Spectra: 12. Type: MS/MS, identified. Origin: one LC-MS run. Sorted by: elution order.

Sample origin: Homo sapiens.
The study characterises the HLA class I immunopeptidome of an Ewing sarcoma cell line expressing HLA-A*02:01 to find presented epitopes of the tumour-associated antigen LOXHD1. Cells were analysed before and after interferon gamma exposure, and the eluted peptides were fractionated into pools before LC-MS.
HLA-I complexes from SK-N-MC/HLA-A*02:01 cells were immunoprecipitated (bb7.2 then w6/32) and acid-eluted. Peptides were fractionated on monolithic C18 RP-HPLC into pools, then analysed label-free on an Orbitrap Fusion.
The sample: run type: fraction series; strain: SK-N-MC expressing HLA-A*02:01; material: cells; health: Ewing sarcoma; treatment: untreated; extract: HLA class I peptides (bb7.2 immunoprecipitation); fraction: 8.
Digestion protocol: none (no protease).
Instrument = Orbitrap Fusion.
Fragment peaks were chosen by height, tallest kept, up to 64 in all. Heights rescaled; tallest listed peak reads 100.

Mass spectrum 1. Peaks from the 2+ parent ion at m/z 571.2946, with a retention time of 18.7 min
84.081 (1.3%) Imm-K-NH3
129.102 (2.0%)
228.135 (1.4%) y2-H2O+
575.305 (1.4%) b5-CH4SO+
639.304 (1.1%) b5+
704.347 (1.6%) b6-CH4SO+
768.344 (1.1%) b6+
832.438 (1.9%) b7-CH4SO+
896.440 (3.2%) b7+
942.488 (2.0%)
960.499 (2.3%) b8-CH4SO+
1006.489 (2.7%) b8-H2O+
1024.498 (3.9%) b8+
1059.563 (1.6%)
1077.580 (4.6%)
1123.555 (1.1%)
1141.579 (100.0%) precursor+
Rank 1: RM[Oxidation]TPHEKQV, probability 90%
Cleavages seen: 4 of 8
Source protein: Spliceosome RNA helicase DDX39B (DDX39B, Q13838)

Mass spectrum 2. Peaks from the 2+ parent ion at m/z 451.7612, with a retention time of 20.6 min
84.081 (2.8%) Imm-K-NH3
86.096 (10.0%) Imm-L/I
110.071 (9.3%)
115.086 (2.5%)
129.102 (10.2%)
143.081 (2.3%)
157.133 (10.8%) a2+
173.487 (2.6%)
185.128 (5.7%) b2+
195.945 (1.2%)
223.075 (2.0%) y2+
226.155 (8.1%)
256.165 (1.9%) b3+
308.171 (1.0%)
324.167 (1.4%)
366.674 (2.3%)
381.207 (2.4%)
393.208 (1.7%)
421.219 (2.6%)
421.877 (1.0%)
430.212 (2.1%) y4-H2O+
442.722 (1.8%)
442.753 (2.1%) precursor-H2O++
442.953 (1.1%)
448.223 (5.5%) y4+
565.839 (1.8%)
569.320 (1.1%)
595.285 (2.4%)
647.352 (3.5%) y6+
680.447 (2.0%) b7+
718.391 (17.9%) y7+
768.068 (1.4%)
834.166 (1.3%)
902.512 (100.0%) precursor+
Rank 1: ALAAKPKTC, probability 98%
Cleavages seen: 4 of 8
Source protein: Zinc finger and BTB domain-containing protein 38 (ZBTB38, Q8NAP3)

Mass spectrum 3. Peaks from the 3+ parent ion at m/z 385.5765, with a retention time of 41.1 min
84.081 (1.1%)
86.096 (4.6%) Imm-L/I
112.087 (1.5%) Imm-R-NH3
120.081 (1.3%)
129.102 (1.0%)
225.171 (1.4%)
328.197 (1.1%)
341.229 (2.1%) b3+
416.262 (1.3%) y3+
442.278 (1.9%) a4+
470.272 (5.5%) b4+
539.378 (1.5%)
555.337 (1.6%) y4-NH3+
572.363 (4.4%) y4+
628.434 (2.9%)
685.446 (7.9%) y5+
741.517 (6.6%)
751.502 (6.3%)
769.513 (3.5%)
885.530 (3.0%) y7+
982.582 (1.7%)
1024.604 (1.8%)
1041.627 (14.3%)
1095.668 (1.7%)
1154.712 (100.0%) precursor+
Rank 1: RLAELRQRL, probability 90%; alternatively ALRELRQRL, probability 5%
Cleavages seen: 5 of 8
Source protein: Lysine-specific demethylase 5C (KDM5C, P41229)

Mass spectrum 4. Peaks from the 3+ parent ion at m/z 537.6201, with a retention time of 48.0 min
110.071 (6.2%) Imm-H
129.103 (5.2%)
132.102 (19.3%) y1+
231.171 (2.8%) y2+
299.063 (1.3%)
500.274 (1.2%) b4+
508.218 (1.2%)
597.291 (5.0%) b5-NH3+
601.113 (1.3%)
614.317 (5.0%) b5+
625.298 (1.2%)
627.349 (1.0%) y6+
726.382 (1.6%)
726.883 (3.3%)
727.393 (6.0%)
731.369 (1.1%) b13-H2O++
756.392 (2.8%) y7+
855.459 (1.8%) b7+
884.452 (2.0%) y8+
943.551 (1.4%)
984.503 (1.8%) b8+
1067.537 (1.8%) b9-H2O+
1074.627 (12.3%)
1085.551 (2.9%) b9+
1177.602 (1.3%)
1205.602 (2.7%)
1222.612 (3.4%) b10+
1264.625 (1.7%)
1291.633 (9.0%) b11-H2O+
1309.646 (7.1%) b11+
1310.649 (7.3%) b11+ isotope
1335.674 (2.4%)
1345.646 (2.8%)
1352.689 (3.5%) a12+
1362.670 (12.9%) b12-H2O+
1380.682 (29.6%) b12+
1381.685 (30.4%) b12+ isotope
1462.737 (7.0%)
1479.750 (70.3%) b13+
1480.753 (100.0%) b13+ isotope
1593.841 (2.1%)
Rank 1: KLEENLQETHSAVL, probability 99%
Cleavages seen: 10 of 13
Source protein: Solute carrier family 35 member F2 (SLC35F2, Q8IXU6)

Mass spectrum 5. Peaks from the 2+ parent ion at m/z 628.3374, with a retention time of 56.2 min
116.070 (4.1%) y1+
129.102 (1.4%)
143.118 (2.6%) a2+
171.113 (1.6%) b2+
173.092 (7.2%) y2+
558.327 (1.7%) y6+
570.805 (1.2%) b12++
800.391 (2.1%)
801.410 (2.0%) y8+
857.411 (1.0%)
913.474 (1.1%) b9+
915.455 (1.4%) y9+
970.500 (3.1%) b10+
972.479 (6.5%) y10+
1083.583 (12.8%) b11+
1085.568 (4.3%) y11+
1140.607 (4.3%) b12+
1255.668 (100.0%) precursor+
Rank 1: GLLGNDQSKGLGP, probability 99%
Cleavages seen: 9 of 12
Source protein: Protein Jumonji (JARID2, Q92833)

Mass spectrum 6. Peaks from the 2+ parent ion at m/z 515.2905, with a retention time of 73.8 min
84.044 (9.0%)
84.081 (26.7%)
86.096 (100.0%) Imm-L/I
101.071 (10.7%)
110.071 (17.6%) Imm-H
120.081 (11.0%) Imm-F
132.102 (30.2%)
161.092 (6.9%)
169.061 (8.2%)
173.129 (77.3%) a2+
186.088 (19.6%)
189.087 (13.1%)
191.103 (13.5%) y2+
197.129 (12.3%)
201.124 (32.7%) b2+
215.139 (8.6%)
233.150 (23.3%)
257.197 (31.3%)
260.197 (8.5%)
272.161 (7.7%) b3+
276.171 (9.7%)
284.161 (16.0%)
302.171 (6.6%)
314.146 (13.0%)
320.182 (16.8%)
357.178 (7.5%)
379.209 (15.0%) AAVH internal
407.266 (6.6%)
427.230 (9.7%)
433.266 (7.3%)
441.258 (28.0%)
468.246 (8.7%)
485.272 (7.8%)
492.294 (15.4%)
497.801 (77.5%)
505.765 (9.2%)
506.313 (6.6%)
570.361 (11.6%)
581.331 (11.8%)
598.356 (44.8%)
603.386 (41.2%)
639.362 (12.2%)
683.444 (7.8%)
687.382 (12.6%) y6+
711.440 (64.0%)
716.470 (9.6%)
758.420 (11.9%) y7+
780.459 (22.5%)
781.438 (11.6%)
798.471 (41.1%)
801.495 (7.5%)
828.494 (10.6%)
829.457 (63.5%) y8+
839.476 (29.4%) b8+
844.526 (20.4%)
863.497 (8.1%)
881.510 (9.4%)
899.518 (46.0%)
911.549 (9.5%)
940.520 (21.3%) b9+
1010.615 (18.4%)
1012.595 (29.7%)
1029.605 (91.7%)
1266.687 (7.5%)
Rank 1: SLAAVHLFTA, probability 99%
Cleavages seen: 5 of 9
Source protein: Vacuolar protein sorting-associated protein 51 homolog (VPS51, Q9UID3)
Probable co-eluting peptide: GQQIPVFKL (2+), giving y1+ 132.102, b2+ 186.088, y2+ 260.197, b3+ 314.146, y3+ 407.266, b4+ 427.230, y5+ 603.386, y6+ 716.470, y7+ 844.526

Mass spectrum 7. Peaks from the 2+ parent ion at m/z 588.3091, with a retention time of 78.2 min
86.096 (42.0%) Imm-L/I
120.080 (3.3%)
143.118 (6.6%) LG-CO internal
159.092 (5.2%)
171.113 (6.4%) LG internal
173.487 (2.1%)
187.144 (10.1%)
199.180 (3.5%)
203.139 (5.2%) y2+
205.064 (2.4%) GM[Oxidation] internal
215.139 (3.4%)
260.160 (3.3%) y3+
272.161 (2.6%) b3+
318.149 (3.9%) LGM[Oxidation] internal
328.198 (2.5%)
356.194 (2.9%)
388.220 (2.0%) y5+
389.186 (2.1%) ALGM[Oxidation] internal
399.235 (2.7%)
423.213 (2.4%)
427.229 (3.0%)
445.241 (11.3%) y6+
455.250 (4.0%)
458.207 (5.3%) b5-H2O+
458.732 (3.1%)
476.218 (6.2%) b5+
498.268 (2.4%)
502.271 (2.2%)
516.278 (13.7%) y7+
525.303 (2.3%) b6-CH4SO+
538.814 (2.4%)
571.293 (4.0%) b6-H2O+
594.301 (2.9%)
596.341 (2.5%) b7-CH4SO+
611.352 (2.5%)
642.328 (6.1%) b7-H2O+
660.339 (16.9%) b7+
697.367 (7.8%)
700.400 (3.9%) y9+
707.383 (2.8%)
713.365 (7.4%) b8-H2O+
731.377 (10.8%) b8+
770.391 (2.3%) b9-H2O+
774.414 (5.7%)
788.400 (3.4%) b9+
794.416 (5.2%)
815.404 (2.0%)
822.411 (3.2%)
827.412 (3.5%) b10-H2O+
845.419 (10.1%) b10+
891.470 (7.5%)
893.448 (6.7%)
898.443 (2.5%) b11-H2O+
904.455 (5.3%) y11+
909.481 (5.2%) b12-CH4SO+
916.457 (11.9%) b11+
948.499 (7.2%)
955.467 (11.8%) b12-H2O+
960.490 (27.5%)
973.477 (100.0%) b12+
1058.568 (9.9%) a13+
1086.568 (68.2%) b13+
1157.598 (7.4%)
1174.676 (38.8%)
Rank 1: SALGM[Oxidation]LAAGGAGLA, probability 99%
Cleavages seen: 9 of 13
Source protein: Cytochrome c1, heme protein, mitochondrial (CYC1, P08574)
Probable co-eluting peptide: TLWYRPPEL (2+), giving b2+ 215.139, y4+ 455.250, y5+ 611.352, y6+ 774.414, y7+ 960.490

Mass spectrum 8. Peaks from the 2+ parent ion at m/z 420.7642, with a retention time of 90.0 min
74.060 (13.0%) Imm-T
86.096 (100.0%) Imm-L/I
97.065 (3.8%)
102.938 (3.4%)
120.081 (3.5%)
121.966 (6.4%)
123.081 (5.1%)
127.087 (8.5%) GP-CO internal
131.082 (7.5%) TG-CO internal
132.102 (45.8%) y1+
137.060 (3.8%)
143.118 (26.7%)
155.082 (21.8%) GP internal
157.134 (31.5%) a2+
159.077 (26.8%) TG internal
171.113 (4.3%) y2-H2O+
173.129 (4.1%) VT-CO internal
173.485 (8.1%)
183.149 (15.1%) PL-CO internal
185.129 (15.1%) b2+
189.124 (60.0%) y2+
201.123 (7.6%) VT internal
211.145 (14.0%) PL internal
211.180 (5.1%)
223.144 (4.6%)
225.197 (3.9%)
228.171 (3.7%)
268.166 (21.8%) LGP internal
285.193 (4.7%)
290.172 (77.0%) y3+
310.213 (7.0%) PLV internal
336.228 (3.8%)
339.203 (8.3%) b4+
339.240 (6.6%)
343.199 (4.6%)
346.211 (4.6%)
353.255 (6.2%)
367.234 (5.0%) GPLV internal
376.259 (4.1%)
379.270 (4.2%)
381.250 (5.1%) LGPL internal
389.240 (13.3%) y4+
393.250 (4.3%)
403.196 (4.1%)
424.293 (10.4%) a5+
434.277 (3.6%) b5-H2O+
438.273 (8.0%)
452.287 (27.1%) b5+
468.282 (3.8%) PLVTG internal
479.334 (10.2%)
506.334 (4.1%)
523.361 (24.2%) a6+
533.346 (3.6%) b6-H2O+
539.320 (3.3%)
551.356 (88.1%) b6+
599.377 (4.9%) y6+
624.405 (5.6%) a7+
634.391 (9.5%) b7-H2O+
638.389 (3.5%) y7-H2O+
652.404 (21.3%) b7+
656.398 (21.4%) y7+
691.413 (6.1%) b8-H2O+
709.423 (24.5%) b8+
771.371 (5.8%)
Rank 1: ALGPLVTGL, probability 99%
Cleavages seen: 7 of 8
Source protein: Uridine 5'-monophosphate synthase (UMPS, P11172)

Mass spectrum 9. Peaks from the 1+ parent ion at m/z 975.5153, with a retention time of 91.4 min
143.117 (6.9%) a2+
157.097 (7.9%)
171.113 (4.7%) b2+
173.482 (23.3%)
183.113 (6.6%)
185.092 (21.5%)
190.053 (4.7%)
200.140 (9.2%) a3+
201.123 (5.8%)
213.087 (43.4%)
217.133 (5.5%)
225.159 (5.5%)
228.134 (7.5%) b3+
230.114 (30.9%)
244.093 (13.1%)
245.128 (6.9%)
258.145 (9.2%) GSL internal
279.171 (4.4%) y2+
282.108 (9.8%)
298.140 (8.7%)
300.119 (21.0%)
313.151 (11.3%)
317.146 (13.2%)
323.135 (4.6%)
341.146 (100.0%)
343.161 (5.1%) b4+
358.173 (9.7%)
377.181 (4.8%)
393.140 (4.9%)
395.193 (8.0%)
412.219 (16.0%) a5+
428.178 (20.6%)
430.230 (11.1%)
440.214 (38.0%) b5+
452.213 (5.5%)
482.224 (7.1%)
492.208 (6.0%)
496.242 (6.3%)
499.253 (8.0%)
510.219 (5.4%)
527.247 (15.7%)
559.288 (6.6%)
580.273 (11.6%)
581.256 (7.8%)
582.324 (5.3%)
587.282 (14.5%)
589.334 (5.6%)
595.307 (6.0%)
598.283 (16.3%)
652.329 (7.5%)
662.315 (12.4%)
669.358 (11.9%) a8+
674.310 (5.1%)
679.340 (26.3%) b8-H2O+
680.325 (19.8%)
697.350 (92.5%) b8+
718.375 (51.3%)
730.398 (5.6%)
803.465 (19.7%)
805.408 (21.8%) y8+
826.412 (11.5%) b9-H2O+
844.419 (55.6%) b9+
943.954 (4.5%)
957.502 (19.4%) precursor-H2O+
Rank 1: GLGDPGSLFL, probability 95%; alternatively GLGDPSGLFL, probability 5%
Cleavages seen: 6 of 9
Source protein: Cadherin EGF LAG seven-pass G-type receptor 2 (CELSR2, Q9HCU4)

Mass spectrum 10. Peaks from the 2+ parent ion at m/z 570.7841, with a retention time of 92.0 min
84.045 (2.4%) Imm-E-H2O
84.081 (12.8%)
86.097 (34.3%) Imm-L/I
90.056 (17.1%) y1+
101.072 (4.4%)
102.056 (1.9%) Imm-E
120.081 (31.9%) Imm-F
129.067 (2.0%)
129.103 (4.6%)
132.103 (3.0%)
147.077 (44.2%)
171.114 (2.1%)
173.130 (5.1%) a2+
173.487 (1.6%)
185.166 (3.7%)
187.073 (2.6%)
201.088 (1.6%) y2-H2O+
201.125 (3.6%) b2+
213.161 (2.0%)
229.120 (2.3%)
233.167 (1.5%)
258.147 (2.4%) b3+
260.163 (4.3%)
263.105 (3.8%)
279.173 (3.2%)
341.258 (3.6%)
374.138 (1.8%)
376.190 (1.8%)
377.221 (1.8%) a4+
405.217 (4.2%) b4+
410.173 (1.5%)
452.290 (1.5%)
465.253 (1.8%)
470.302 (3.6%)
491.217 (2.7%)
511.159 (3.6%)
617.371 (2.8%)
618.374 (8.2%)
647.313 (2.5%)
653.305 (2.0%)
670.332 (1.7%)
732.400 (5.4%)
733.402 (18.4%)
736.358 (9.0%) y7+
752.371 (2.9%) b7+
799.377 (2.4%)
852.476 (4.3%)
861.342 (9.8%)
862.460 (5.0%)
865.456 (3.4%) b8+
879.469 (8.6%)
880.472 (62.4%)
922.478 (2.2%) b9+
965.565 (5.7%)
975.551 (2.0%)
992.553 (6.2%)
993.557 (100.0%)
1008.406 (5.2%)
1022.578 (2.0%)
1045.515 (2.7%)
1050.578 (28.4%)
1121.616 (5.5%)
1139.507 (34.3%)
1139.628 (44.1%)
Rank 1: SIGFPYSLGEA, probability 99%
Cleavages seen: 7 of 10
Source protein: YTH domain-containing family protein 3 (YTHDF3, Q7Z739)
Probable co-eluting peptide: KLVEFDFLGA (2+), giving y2+ 147.077, y3+ 260.163, b3+ 341.258, b4+ 470.302, b5+ 617.371, b6+ 732.400, b7+ 879.469, b8+ 992.553

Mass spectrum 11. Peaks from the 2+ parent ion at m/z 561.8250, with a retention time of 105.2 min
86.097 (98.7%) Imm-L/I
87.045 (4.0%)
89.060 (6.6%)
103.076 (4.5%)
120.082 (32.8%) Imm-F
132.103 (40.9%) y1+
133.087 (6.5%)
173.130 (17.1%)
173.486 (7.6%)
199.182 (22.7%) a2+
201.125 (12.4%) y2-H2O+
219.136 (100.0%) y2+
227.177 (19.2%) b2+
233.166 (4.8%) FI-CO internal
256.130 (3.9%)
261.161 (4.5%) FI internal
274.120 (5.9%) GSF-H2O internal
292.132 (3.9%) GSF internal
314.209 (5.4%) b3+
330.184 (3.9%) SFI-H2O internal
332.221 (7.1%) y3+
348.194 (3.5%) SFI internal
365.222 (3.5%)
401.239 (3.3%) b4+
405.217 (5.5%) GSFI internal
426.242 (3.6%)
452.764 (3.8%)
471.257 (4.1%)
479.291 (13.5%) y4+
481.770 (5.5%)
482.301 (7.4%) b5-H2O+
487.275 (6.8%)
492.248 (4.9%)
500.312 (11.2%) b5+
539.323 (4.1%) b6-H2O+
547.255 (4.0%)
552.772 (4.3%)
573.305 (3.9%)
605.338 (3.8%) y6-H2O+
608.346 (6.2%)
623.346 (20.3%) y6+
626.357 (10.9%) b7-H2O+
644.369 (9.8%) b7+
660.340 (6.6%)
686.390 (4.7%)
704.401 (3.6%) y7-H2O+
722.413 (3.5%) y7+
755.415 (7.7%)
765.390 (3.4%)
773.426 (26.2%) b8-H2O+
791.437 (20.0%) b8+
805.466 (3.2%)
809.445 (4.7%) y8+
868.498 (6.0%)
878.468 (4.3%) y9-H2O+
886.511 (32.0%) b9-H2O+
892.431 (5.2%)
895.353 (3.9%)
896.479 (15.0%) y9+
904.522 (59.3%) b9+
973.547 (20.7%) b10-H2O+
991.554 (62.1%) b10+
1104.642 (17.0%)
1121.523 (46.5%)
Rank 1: ILSSVGSFISL, probability 99%
Cleavages seen: 8 of 10
Source protein: Cytochrome c oxidase subunit 1 (MT-CO1, P00395)

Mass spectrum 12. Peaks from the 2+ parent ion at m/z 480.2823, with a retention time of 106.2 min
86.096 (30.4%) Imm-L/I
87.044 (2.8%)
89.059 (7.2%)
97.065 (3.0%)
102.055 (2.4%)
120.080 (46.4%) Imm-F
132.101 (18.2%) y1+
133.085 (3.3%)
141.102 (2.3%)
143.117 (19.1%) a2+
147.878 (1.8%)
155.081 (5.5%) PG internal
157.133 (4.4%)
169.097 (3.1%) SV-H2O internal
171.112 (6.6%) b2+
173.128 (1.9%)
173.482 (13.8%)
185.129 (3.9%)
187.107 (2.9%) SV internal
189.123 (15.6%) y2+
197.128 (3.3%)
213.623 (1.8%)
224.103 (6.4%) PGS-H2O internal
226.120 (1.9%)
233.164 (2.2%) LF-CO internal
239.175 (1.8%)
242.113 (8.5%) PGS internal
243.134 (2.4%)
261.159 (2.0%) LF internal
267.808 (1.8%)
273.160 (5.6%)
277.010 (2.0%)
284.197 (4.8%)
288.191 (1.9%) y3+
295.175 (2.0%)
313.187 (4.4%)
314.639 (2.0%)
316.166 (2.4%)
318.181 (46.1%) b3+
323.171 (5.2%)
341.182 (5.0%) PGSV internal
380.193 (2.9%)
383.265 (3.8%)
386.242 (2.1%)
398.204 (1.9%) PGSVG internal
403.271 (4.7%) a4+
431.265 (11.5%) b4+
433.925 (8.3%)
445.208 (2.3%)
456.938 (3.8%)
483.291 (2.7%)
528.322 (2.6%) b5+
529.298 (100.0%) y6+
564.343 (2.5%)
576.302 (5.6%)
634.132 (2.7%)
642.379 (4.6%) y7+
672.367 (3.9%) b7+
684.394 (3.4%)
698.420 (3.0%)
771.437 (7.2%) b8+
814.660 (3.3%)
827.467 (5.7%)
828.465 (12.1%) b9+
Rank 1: GLFLPGSVGI, probability 99%
Cleavages seen: 7 of 9
Source protein: Interleukin enhancer-binding factor 2 (ILF2, Q12905)